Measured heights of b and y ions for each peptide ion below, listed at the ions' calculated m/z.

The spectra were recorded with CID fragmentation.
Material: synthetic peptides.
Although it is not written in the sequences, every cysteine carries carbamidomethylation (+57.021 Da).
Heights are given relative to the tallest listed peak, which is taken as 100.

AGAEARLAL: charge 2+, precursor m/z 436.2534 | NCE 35
129.066, 4 b2
132.102, 29 y1
200.103, 7 b3
203.139, 23 y2
272.184, 2 y5²⁺
316.223, 13 y3
329.146, 15 b4
335.188, 8 b7²⁺
336.706, 15 y6²⁺
370.706, 100 b8²⁺
372.224, 31 y7²⁺
400.183, 11 b5
472.324, 34 y4
543.361, 76 y5
556.284, 12 b6
669.368, 22 b7
672.404, 24 y6
740.405, 59 b8
743.441, 8 y7
800.462, 3 y8

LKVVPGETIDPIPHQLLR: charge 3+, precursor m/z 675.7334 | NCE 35
242.186, 4 b2
333.706, 3 y5²⁺
341.255, 4 b3
382.232, 28 y6²⁺
401.287, 2 y3
412.747, 2 b8²⁺
440.323, 14 b4
487.301, 33 y8²⁺
526.803, 2 b10²⁺
529.346, 8 y4
537.376, 3 b5
544.814, 3 y9²⁺
575.329, 5 b11²⁺
594.397, 1 b6
601.356, 2 y10²⁺
631.871, 5 b12²⁺
651.880, 5 y11²⁺
666.405, 8 y5
716.401, 1 y12²⁺
723.440, 2 b7
744.912, 3 y13²⁺
748.927, 6 b14²⁺
763.457, 44 y6
793.438, 100 y14²⁺
812.956, 2 b15²⁺
824.488, 3 b8
842.973, 14 y15²⁺
876.541, 2 y7
892.507, 46 y16²⁺
926.041, 8 b17²⁺
937.572, 2 b9
956.554, 1 y17²⁺
973.594, 14 y8
1052.599, 34 b10
1088.621, 5 y9
1149.651, 1 b11
1262.735, 8 b12

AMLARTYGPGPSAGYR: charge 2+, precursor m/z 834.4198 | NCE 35
316.169, 11 b3
338.182, 3 y2
387.206, 5 b4
395.204, 10 y3
402.704, 2 y8²⁺
431.214, 3 y9²⁺
466.241, 8 y4
481.250, 2 b9²⁺
512.746, 4 y10²⁺
543.307, 26 b5
553.273, 5 y5
563.270, 2 y11²⁺
601.803, 2 b12²⁺
637.322, 1 b13²⁺
641.320, 10 y12²⁺
644.355, 13 b6
650.326, 23 y6
665.832, 9 b14²⁺
676.839, 11 y13²⁺
707.347, 10 y7
733.381, 14 y14²⁺
747.364, 5 b15²⁺
798.901, 10 y15²⁺
804.400, 79 y8
807.418, 50 b7
861.421, 100 y9
864.440, 47 b8
961.492, 7 b9
1018.514, 34 b10
1024.485, 69 y10
1115.567, 2 b11
1125.532, 88 y11
1202.599, 15 b12
1273.636, 24 b13
1330.657, 15 b14
1352.671, 1 y13
1465.755, 11 y14
1493.721, 37 b15

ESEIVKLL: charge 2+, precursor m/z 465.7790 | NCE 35
217.082, 2 b2
236.678, 3 y4²⁺
245.186, 9 y2
346.124, 3 b3
357.742, 2 y6²⁺
373.281, 100 y3
400.232, 14 b7²⁺
401.258, 5 y7²⁺
459.209, 2 b4
472.349, 27 y4
558.277, 5 b5
585.433, 9 y5
686.372, 3 b6
714.476, 5 y6
799.456, 15 b7

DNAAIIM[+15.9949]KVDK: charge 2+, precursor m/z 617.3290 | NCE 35
230.077, 33 b2
262.140, 18 y2
301.114, 42 b3
361.208, 11 y3
372.151, 40 b4
375.215, 2 y6²⁺
431.757, 4 y7²⁺
467.276, 19 y8²⁺
485.235, 23 b5
489.303, 15 y4
502.794, 33 y9²⁺
544.276, 3 b10²⁺
559.816, 96 y10²⁺
598.320, 11 b6
636.339, 23 y5
745.355, 4 b7
749.423, 100 y6
862.507, 71 y7
873.450, 3 b8
933.544, 46 y8
972.518, 24 b9
1004.581, 10 y9
1087.545, 25 b10

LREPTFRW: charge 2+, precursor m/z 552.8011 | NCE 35
205.097, 31 y1
270.192, 31 b2
353.687, 6 y5²⁺
361.198, 6 y2
399.235, 38 b3
450.756, 88 b7²⁺
496.259, 19 y7²⁺
496.288, 6 b4
508.267, 12 y3
597.336, 19 b5
706.367, 100 y5
744.404, 25 b6
835.410, 62 y6
900.505, 25 b7

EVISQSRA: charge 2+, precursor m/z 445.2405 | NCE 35
229.118, 17 b2
246.156, 13 y2
274.643, 6 y5²⁺
331.185, 51 y6²⁺
333.188, 62 y3
342.202, 10 b3
380.719, 3 y7²⁺
400.717, 30 b7²⁺
429.234, 10 b4
461.247, 25 y4
548.279, 100 y5
557.293, 3 b5
661.363, 34 y6

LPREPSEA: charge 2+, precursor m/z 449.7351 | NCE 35
211.144, 2 b2
219.098, 3 y2
248.648, 1 b4²⁺
297.174, 1 b5²⁺
306.130, 1 y3
340.690, 8 b6²⁺
367.245, 7 b3
393.193, 51 y7²⁺
403.182, 11 y4
405.211, 100 b7²⁺
496.288, 11 b4
532.225, 2 y5
593.341, 4 b5
680.373, 16 b6
688.326, 10 y6
785.379, 12 y7
809.415, 11 b7

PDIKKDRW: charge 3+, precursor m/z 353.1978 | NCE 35
205.097, 3 y1
213.087, 35 b2
227.637, 4 b4²⁺
291.684, 34 b5²⁺
302.664, 18 y4²⁺
326.171, 9 b3
361.198, 10 y2
366.711, 14 y5²⁺
423.253, 92 y6²⁺
427.248, 11 b7²⁺
454.266, 4 b4
476.225, 32 y3
480.767, 100 y7²⁺
604.320, 18 y4
732.415, 2 y5